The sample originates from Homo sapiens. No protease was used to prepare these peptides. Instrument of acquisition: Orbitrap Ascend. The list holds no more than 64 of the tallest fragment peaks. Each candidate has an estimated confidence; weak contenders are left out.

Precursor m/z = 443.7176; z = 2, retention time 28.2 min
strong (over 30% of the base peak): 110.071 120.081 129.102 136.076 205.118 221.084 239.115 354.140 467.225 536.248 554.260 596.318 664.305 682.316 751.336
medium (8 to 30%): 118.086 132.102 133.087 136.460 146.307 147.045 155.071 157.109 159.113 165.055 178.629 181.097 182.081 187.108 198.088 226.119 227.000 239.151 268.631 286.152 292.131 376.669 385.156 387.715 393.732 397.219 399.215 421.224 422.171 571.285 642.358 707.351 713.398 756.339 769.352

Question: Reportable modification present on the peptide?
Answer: No, none to report.

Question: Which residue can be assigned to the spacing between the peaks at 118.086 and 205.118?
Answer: The difference is 87.032, which corresponds to serine (S), residue mass 87.032.

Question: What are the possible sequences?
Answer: HTDISQSV, probability 99%

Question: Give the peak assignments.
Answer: 118.086 y1 | 205.118 y2 | 239.115 b2 | 354.140 b3 | 467.225 b4 | 554.260 b5 | 682.316 b6 | 769.352 b7 | 187.108 y2-H2O | 536.248 b5-H2O | 268.631 b5-H2O^2 | 664.305 b6-H2O | 751.336 b7-H2O | 376.669 b7-NH3^2 | 110.071 immonium H

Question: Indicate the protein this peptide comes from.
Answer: Anaphase-promoting complex subunit 4 (ANAPC4, Q9UJX5), residues 604 to 611.

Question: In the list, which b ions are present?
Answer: b2, b3, b4, b5, b6 and b7.

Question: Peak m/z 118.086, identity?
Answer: m/z 118.086 represents y1, namely the last residue (V), charge 1+.